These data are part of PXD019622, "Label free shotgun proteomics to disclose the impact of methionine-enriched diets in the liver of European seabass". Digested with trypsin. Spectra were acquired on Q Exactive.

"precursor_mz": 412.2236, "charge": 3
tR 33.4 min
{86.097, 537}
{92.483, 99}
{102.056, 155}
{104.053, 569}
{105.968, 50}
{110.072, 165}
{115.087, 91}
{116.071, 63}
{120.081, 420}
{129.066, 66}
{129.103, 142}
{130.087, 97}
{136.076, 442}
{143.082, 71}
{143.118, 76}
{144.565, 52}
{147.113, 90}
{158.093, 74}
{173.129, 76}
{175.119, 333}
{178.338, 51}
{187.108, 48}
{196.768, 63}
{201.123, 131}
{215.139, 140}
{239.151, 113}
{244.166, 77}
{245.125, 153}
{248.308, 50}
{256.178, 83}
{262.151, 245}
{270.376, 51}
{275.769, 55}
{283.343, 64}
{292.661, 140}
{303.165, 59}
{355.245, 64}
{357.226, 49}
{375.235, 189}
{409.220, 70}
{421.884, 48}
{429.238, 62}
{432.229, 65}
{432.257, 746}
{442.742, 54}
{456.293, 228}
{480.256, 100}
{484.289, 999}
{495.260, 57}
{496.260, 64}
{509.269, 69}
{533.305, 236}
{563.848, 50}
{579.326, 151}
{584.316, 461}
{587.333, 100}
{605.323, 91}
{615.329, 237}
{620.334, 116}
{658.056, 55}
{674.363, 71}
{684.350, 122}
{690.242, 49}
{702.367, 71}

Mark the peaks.
175.119 is y1 +R; 262.151 is y2 +S; 375.235 is y3 +L; 432.257 is y4 +G; 533.305 is y5 +T; 620.334 is y6 +S; 256.178 is b2 +VR; 355.245 is b3 +V; 484.289 is b4 +E; 615.329 is b5 +M; 702.367 is b6 +S; 158.093 is y1-NH3; 245.125 is y2-NH3; 357.226 is y3-H2O; 239.151 is b2-NH3; 684.350 is b6-H2O; 456.293 is a4; 587.333 is a5; 674.363 is a6; 173.129 is LS-CO internal; 201.123 is LS internal; 86.097 is imm L/I; 102.056 is imm E; 104.053 is imm M

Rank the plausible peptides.
VRVEMSTGLSR 99%

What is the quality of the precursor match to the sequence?
Expected m/z 412.2239; deviation -0.8 ppm.